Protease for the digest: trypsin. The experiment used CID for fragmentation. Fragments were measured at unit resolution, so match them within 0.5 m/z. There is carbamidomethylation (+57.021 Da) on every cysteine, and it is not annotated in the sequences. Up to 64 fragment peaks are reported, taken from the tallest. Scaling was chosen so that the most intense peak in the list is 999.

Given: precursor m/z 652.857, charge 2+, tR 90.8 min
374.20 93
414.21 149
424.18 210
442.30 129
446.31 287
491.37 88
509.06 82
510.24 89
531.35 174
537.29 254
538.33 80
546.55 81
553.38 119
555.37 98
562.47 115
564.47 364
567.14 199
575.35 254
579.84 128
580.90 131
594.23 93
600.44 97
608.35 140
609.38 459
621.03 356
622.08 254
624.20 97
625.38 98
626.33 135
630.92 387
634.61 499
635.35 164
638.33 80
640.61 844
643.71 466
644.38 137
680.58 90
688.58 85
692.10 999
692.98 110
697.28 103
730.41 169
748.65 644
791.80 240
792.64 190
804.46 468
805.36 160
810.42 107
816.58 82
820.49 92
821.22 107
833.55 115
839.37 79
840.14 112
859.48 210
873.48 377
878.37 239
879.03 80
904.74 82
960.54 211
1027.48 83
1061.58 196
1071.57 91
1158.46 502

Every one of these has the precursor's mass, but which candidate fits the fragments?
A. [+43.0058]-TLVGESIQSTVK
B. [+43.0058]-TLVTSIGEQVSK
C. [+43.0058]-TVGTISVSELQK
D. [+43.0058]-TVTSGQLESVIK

D
How many b and y ions does each candidate match? 5 for A, 4 for B, 4 for C and 12 for D.

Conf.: strong, 85%
Interpreted peaks:
414.21: b4-H2O
446.31: y4
531.35: y10^2
575.35: y5
580.90: y11^2
643.71: precursor-H2O^2
730.41: b7
816.58: y7
859.48: b8
873.48: y8
960.54: y9
1027.48: b10-H2O
1061.58: y10